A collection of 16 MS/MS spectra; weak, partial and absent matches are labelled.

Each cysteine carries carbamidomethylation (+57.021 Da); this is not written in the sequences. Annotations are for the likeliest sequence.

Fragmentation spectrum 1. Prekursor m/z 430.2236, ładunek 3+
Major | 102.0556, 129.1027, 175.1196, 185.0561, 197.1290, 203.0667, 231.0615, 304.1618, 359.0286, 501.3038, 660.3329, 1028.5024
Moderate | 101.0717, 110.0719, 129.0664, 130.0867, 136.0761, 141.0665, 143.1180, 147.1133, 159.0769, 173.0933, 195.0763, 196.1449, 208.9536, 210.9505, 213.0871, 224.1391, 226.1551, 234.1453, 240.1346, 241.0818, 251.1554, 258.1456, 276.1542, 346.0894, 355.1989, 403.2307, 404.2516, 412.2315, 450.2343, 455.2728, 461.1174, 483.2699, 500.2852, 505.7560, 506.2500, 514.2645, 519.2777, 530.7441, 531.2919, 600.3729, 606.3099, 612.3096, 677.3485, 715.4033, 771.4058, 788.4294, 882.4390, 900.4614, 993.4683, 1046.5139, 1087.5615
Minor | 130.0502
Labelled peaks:
m/z 147.1133: y1 +K
m/z 234.1453: y2 +S
m/z 404.2516: y4 +GL
m/z 519.2777: y5 +D
m/z 606.3099: y6 +S
m/z 677.3485: y7 +A
m/z 412.2315: b4
m/z 483.2699: b5 +A
m/z 612.3096: b6 +E
m/z 129.1027: y1-18
m/z 130.0867: y1-17
m/z 455.2728: a5
m/z 240.1346: int(PAA)
m/z 258.1456: int(GLS)
m/z 102.0556: imm(E)
Peptide call: SRPAAEASDGLSK (fairly high)

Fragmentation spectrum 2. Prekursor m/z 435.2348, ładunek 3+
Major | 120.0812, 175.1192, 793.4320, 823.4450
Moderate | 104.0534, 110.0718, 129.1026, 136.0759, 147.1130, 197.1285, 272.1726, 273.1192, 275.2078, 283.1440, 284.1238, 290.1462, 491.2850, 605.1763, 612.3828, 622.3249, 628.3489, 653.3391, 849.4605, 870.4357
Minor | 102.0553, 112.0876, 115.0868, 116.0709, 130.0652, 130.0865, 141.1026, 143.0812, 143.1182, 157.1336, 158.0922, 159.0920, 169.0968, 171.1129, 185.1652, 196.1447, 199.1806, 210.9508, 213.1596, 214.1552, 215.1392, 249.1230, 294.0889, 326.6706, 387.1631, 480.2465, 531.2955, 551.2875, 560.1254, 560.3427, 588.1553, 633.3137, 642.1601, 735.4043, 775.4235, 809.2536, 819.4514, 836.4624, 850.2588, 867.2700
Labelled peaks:
m/z 147.1130: y1 +K
m/z 275.2078: y2 +K
m/z 491.2850: y4 +TD
m/z 622.3249: y5 +M
m/z 735.4043: y6 +L
m/z 836.4624: y7 +T
m/z 169.0968: b2 +AP
m/z 129.1026: y1-18
m/z 130.0865: y1-17
m/z 551.2875: b6-18
m/z 141.1026: a2
m/z 102.0553: imm(E)
m/z 104.0534: imm(M)
Peptide call: APGEITLMTDKK (fairly high)

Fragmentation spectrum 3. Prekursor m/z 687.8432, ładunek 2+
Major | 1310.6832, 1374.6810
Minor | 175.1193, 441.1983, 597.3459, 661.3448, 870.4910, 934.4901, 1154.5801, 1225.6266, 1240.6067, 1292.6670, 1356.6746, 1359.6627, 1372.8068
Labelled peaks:
m/z 175.1193: y1 +R
m/z 934.4901: y7
m/z 441.1983: b4
m/z 661.3448: y5-17
m/z 870.4910: y7-64
m/z 1374.6810: precursor
Peptide call: (-17.03)-QSLEQQSLM(+15.99)RR (low)

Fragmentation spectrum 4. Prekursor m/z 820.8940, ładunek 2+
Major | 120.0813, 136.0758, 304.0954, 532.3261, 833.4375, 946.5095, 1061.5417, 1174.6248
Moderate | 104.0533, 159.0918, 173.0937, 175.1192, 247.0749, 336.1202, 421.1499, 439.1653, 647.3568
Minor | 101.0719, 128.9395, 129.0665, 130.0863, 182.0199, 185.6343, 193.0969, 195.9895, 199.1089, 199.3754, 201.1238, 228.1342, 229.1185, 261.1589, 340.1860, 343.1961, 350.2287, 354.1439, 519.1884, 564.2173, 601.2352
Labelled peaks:
m/z 175.1192: y1 +R
m/z 532.3261: y4 +LML
m/z 647.3568: y5 +D
m/z 833.4375: y6 +W
m/z 946.5095: y7 +L
m/z 1061.5417: y8 +D
m/z 1174.6248: y9 +L
m/z 247.0749: b2 +MD
m/z 304.0954: b3 +G
m/z 201.1238: int(LD-28)
m/z 229.1185: int(LD)
m/z 336.1202: int(DGY)
m/z 104.0533: imm(M)
m/z 136.0758: imm(Y)
m/z 159.0918: imm(W)
Peptide call: MDGYLDLWDLMLR (high)

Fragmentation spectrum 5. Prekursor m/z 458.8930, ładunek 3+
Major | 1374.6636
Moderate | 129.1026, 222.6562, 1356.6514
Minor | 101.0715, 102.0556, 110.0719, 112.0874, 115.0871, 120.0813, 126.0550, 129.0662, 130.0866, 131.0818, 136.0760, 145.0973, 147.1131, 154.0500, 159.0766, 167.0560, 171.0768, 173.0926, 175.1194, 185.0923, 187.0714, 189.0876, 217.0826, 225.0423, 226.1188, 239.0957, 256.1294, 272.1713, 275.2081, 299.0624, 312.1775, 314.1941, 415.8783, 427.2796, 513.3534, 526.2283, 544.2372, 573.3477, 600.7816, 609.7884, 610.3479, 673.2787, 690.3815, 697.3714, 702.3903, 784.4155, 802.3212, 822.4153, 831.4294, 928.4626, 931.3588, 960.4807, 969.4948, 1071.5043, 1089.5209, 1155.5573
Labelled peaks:
m/z 175.1194: y1 +R
m/z 222.6562: y3(2+) +LR
m/z 573.3477: y4 +E
m/z 702.3903: y5 +E
m/z 831.4294: y6 +E
m/z 960.4807: y7 +E
m/z 1089.5209: y8 +E
m/z 415.8783: y9(3+) +R
m/z 544.2372: b4
m/z 673.2787: b5 +E
m/z 802.3212: b6 +E
m/z 931.3588: b7 +E
m/z 600.7816: b9(2+) +LR
m/z 314.1941: y2-17
m/z 427.2796: y3-17
m/z 1071.5043: y8-18
m/z 526.2283: b4-18
m/z 102.0556: a1
m/z 1374.6636: precursor
m/z 112.0874: imm(R-17)
Peptide call: EREEEEELRR (high)

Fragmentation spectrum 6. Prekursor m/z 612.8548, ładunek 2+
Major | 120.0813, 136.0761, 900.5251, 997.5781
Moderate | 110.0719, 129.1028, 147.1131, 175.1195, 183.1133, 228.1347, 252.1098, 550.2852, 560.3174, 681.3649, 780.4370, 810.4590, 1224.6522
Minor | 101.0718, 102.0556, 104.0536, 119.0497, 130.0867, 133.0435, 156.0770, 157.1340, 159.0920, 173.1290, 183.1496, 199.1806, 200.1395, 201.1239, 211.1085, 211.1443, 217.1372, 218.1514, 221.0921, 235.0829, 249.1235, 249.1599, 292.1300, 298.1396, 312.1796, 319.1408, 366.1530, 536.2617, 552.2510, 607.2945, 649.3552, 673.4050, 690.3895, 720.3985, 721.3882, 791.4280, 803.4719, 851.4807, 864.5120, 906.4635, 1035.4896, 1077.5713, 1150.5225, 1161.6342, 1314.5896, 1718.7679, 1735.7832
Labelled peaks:
m/z 147.1131: y1 +K
m/z 218.1514: y2 +A
m/z 690.3895: y6
m/z 803.4719: y7 +L
m/z 900.5251: y8 +P
m/z 997.5781: y9 +P
m/z 228.1347: b2 +LN
m/z 129.1028: y1-18
m/z 130.0867: y1-17
m/z 201.1239: y2-17
m/z 211.1085: b2-17
m/z 200.1395: a2
m/z 681.3649: int(PPLMLE)
m/z 102.0556: imm(E)
m/z 104.0536: imm(M)
Peptide call: LNPPLMLEVAK (high)

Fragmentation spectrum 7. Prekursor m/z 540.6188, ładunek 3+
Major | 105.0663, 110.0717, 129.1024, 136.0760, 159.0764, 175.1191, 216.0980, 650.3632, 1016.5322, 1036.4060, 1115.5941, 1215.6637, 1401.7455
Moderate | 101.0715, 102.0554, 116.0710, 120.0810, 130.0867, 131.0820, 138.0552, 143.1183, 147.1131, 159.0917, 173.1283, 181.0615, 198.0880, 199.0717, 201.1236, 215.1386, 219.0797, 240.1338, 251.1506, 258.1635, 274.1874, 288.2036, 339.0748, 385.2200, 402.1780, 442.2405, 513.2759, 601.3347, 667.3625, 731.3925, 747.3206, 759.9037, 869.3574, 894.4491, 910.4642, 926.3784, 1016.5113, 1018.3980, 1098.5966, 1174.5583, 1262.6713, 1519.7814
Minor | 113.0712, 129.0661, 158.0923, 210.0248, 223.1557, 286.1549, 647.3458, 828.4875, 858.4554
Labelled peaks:
m/z 147.1131: y1 +K
m/z 1262.6713: y10
m/z 667.3625: y11(2+) +A
m/z 731.3925: y13(2+) +GA
m/z 759.9037: y14(2+) +G
m/z 159.0764: b2 +TG
m/z 216.0980: b3 +G
m/z 1016.5113: b10
m/z 129.1024: y1-18
m/z 130.0867: y1-17
m/z 198.0880: b3-18
m/z 131.0820: a2
m/z 101.0715: imm(Q)
m/z 102.0554: imm(E)
m/z 136.0760: imm(Y)
Peptide call: TGGAAYLRPEEVTQK (high)

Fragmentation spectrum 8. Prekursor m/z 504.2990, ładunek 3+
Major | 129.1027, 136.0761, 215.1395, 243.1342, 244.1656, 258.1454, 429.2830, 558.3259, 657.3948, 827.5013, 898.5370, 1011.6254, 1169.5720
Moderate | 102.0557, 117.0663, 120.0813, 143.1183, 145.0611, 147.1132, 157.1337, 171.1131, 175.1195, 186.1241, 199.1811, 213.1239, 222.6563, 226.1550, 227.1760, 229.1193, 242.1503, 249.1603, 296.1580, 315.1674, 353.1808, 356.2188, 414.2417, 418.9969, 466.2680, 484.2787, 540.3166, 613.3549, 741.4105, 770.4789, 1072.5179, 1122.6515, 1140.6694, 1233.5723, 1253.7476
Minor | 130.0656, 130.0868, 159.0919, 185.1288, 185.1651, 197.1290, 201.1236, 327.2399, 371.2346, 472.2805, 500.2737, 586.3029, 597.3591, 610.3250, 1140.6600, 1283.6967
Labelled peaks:
m/z 147.1132: y1 +K
m/z 244.1656: y2 +P
m/z 429.2830: y4 +GK
m/z 558.3259: y5 +E
m/z 657.3948: y6 +V
m/z 770.4789: y7 +L
m/z 827.5013: y8 +G
m/z 898.5370: y9 +A
m/z 1011.6254: y10 +L
m/z 1140.6600: y11 +E
m/z 1253.7476: y12 +L
m/z 145.0611: b2 +SG
m/z 258.1454: b3 +L
m/z 500.2737: b5 +LE
m/z 613.3549: b6 +L
m/z 741.4105: b8 +AG
m/z 129.1027: y1-18
m/z 130.0868: y1-17
m/z 226.1550: y2-18
m/z 540.3166: y5-18
m/z 1122.6515: y11-18
m/z 117.0663: a2
m/z 472.2805: a5
m/z 143.1183: int(GL-28)
m/z 157.1337: int(LA-28)
m/z 171.1131: int(GL)
m/z 185.1288: int(LA)
m/z 186.1241: int(GK)
m/z 199.1811: int(LL-28)
m/z 201.1236: int(VE-28)
m/z 215.1395: int(LE-28)
m/z 227.1760: int(LL)
m/z 229.1193: int(VE)
m/z 242.1503: int(LAG)
m/z 243.1342: int(LE)
m/z 315.1674: int(EGK)
m/z 356.2188: int(LLE)
m/z 102.0557: imm(E)
Peptide call: SGLLELAGLVEGKPK (high)

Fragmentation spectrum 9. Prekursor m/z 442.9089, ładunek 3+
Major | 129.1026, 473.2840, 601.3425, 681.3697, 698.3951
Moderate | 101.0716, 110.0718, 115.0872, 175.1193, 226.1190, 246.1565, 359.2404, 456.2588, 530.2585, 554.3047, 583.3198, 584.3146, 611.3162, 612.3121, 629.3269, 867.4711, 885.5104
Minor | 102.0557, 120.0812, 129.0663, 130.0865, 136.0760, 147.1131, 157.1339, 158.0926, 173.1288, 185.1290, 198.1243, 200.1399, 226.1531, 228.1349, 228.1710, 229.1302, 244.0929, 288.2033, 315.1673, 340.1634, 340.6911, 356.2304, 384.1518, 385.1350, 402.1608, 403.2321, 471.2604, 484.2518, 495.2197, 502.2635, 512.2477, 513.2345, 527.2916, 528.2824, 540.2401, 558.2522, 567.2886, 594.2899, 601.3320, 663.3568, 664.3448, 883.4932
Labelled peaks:
m/z 175.1193: y1 +R
m/z 246.1565: y2 +A
m/z 359.2404: y3 +L
m/z 473.2840: y4 +N
m/z 601.3425: y5 +Q
m/z 698.3951: y6 +P
m/z 228.1710: b2 +VK
m/z 356.2304: b3 +Q
m/z 471.2604: b4 +D
m/z 528.2824: b5 +G
m/z 629.3269: b6 +T
m/z 315.1673: b6(2+)
m/z 158.0926: y1-17
m/z 229.1302: y2-17
m/z 456.2588: y4-17
m/z 584.3146: y5-17
m/z 681.3697: y6-17
m/z 611.3162: b6-18
m/z 601.3320: a6
m/z 157.1339: int(LA-28)
m/z 185.1290: int(LA)
m/z 198.1243: int(PQ-28)
m/z 200.1399: int(NL-28)
m/z 226.1190: int(PQ)
m/z 228.1349: int(NL)
m/z 244.0929: int(QD)
m/z 340.1634: int(PQN)
m/z 402.1608: int(QDGT)
m/z 101.0716: imm(Q)
Peptide call: VKQDGTPQNLAR (fairly high)

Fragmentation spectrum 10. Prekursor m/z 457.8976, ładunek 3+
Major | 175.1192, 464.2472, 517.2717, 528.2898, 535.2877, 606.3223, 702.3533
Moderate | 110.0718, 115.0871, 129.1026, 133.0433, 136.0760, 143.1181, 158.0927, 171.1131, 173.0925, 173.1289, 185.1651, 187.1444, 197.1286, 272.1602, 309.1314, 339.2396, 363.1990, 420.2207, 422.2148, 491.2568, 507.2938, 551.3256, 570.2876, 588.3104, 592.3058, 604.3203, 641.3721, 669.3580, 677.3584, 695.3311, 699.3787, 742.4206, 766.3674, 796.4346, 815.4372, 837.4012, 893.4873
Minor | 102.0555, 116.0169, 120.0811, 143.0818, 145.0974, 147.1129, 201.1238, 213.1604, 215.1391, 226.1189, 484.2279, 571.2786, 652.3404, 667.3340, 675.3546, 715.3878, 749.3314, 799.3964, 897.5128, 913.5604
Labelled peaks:
m/z 175.1192: y1 +R
m/z 363.1990: y3 +ST
m/z 464.2472: y4 +T
m/z 535.2877: y5 +A
m/z 606.3223: y6 +A
m/z 677.3584: y7 +A
m/z 309.1314: b3 +NGH
m/z 422.2148: b4 +L
m/z 695.3311: b6 +LC
m/z 766.3674: b7 +A
m/z 837.4012: b8 +A
m/z 158.0927: y1-17
m/z 517.2717: y5-18
m/z 588.3104: y6-18
m/z 667.3340: a6
m/z 115.0871: int(AA-28)
m/z 143.0818: int(AA)
m/z 145.0974: int(AT-28)
m/z 173.0925: int(AT)
m/z 110.0718: imm(H)
m/z 133.0433: imm(C(cam))
Peptide call: NGHLLCAAATSTR (high)

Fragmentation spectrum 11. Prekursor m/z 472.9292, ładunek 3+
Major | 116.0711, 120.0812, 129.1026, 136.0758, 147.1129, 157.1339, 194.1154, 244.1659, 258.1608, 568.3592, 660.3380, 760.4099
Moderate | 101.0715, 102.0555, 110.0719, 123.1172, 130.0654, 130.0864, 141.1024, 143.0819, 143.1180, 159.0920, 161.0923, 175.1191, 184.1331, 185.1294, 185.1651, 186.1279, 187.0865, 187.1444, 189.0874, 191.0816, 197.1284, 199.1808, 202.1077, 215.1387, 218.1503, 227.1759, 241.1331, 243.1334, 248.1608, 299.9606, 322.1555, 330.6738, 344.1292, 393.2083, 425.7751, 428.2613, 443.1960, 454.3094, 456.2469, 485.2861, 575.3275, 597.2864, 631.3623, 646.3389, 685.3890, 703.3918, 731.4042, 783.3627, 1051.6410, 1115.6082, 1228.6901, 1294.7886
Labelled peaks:
m/z 147.1129: y1 +K
m/z 218.1503: y2 +A
m/z 1115.6082: y9
m/z 1228.6901: y10 +I
m/z 189.0874: b2 +ST
m/z 129.1026: y1-18
m/z 130.0864: y1-17
m/z 161.0923: a2
m/z 102.0555: imm(E)
Peptide call: STIIREREDVAK (fairly high)

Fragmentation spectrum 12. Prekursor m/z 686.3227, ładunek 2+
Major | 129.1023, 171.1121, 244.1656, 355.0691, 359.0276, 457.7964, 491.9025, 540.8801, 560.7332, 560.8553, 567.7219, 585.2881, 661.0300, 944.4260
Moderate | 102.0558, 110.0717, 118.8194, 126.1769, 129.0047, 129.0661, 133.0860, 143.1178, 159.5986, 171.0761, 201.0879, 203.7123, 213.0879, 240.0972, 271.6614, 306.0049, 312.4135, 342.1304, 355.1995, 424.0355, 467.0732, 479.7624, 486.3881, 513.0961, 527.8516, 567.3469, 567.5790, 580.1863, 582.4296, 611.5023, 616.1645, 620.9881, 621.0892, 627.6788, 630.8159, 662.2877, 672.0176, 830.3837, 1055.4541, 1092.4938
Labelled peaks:
m/z 244.1656: y2 +PK
m/z 585.2881: y5 +PDE
m/z 830.3837: y8 +GST
m/z 944.4260: y9 +N
m/z 171.1121: b2 +VA
m/z 129.1023: y1-18
m/z 355.1995: y3-18
m/z 1055.4541: y10-17
m/z 143.1178: a2
m/z 342.1304: int(PDE)
m/z 102.0558: imm(E)
Peptide call: VAEQNGSTPDEPK (fairly high)

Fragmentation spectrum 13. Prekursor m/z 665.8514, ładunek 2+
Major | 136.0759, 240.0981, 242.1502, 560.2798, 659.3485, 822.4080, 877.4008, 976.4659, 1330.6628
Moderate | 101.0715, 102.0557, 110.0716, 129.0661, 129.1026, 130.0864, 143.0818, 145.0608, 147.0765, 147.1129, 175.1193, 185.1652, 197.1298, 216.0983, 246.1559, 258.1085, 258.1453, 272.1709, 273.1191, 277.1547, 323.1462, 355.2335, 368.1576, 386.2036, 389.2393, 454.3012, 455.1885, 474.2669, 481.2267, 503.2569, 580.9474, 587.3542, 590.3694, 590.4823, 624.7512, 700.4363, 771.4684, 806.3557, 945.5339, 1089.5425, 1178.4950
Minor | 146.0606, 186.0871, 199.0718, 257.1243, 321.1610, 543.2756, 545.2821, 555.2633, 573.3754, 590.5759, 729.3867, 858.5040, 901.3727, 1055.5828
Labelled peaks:
m/z 147.1129: y1 +K
m/z 474.2669: y4 +AQQ
m/z 587.3542: y5 +L
m/z 700.4363: y6 +L
m/z 771.4684: y7 +A
m/z 858.5040: y8 +S
m/z 945.5339: y9 +S
m/z 258.1085: b2 +EQ
m/z 129.1026: y1-18
m/z 130.0864: y1-17
m/z 258.1453: y2-17
m/z 386.2036: y3-17
m/z 1055.5828: y10-18
m/z 240.0981: b2-18
m/z 368.1576: b3-18
m/z 455.1885: b4-18
m/z 102.0557: a1
m/z 101.0715: imm(Q)
Peptide call: EQQSSALLAQQK (high)

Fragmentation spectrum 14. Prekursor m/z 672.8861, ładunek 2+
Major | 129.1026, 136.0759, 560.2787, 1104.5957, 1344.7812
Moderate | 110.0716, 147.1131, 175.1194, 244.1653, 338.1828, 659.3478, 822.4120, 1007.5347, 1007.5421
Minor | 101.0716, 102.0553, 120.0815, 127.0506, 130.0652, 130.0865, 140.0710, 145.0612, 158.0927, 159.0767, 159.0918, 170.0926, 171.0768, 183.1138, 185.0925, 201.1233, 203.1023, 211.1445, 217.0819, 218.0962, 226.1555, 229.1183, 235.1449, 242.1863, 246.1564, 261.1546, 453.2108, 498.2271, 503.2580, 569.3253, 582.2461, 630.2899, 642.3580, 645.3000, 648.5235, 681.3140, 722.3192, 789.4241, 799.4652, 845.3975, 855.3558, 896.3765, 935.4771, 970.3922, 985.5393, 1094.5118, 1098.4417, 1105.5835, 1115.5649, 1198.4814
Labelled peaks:
m/z 147.1131: y1 +K
m/z 261.1546: y2 +N
m/z 642.3580: b6
m/z 789.4241: b7 +F
m/z 985.5393: b9 +PV
m/z 129.1026: y1-18
m/z 130.0865: y1-17
m/z 102.0553: imm(E)
m/z 120.0815: imm(F)
Peptide call: RVLSGEFPVVNK (fairly high)

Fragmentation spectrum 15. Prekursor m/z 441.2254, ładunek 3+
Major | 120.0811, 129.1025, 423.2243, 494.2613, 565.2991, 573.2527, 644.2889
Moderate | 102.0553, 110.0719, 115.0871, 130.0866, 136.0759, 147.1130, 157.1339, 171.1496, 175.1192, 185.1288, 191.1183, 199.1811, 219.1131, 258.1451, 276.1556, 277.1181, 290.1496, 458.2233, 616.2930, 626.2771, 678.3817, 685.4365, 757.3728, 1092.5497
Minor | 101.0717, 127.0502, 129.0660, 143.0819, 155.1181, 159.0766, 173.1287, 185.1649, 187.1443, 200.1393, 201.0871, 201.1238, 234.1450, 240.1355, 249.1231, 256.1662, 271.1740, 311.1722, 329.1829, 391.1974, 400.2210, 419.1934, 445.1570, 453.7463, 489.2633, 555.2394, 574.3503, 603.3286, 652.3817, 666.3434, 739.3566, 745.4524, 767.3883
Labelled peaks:
m/z 147.1130: y1 +K
m/z 276.1556: y2 +E
m/z 423.2243: y3 +F
m/z 494.2613: y4 +A
m/z 565.2991: y5 +A
m/z 678.3817: y6 +L
m/z 200.1393: b2 +KA
m/z 329.1829: b3 +E
m/z 458.2233: b4 +E
m/z 573.2527: b5 +D
m/z 644.2889: b6 +A
m/z 757.3728: b7 +L
m/z 129.1025: y1-18
m/z 130.0866: y1-17
m/z 258.1451: y2-18
m/z 311.1722: b3-18
m/z 555.2394: b5-18
m/z 626.2771: b6-18
m/z 739.3566: b7-18
m/z 616.2930: a6
m/z 115.0871: int(AA-28)
m/z 143.0819: int(AA)
m/z 157.1339: int(AL-28)
m/z 185.1288: int(AL)
m/z 191.1183: int(AF-28)
m/z 201.0871: int(AE)
m/z 219.1131: int(AF)
m/z 249.1231: int(FE-28)
m/z 256.1662: int(ALA)
m/z 277.1181: int(FE)
m/z 290.1496: int(AAF)
m/z 419.1934: int(AAFE)
m/z 445.1570: int(AEED)
m/z 102.0553: imm(E)
m/z 120.0811: imm(F)
Peptide call: KAEEDALAAFEK (high)

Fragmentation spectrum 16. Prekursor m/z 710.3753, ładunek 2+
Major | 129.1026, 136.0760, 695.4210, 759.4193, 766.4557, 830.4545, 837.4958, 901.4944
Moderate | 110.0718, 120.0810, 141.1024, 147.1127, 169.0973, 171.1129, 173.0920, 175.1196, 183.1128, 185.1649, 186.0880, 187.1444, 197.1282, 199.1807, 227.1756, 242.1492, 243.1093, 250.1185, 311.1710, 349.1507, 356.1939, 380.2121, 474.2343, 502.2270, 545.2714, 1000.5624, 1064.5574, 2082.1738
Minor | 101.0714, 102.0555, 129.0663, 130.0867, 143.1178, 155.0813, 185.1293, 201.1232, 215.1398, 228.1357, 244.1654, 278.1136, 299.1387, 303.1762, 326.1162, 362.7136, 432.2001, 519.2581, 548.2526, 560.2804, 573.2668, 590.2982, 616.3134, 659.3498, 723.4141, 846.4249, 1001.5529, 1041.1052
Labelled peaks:
m/z 175.1196: y1 +R
m/z 303.1762: y2 +Q
m/z 759.4193: y6
m/z 380.2121: y6(2+)
m/z 830.4545: y7 +A
m/z 901.4944: y8 +A
m/z 1064.5574: y9 +Y
m/z 171.1129: b2 +LG
m/z 242.1492: b3 +A
m/z 356.1939: b4 +N
m/z 519.2581: b5 +Y
m/z 590.2982: b6 +A
m/z 695.4210: y6-64
m/z 766.4557: y7-64
m/z 837.4958: y8-64
m/z 1000.5624: y9-64
m/z 502.2270: b5-17
m/z 573.2668: b6-17
m/z 143.1178: a2
m/z 129.0663: int(GA)
m/z 141.1024: int(AP-28)
m/z 169.0973: int(AP)
m/z 186.0880: int(AN)
m/z 228.1357: int(VQ)
m/z 243.1093: int(GAN)
m/z 250.1185: int(NY-28)
m/z 278.1136: int(NY)
m/z 349.1507: int(ANY)
m/z 101.0714: imm(Q)
m/z 136.0760: imm(Y)
Peptide call: LGANYAAPM(+15.99)LVQR (high)

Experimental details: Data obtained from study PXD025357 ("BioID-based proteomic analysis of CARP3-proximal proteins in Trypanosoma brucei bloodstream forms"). Sample species: Trypanosoma brucei. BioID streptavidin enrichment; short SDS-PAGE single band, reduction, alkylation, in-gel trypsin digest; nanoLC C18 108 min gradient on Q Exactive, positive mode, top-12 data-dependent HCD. enzyme=trypsin. MS/MS acquired on Q Exactive. The software merged each recognised isotope cluster into one peak at charge 1.